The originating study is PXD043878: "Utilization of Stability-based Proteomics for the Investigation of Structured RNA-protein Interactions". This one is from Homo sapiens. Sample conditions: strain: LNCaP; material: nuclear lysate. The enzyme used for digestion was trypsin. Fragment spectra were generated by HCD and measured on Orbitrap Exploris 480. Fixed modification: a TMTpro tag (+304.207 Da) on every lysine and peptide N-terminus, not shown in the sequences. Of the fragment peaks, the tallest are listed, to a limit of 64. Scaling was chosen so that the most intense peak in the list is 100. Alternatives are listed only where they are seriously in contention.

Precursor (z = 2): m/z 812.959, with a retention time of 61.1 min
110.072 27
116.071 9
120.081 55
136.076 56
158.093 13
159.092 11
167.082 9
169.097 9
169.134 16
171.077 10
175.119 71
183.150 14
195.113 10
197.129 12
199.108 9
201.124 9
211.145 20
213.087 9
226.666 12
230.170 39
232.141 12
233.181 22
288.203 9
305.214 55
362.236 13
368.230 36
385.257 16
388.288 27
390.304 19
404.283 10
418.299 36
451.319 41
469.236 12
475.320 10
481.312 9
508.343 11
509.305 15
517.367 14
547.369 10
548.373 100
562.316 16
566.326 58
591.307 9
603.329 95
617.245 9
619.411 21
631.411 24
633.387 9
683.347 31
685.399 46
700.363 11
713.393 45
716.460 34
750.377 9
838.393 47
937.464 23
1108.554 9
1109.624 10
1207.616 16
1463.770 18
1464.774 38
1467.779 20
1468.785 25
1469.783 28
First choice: LVNIYDSMPLR
Posterior probability: 99%
Calculated mass: 1623.8979 Da
Explained intensity: 31%
Bond coverage: 8 of 10
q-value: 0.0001
Protein match: Exostosin-like 2 (EXTL2, Q9UBQ6)
Location: 300-310
Taxon: Homo sapiens
Observed mass: 1623.903 Da
Stretches of unproven order: I4-D6
Annotation:
136.076	imm. Y
158.093	y1-NH3
175.119	y1
288.203	y2
305.214	whole tag
368.230	y3-NH3
385.257	y3
390.304	a1
418.299	b1
517.367	b2
603.329	y5
631.411	b3
1108.554	y9
1109.624	b7
1207.616	y10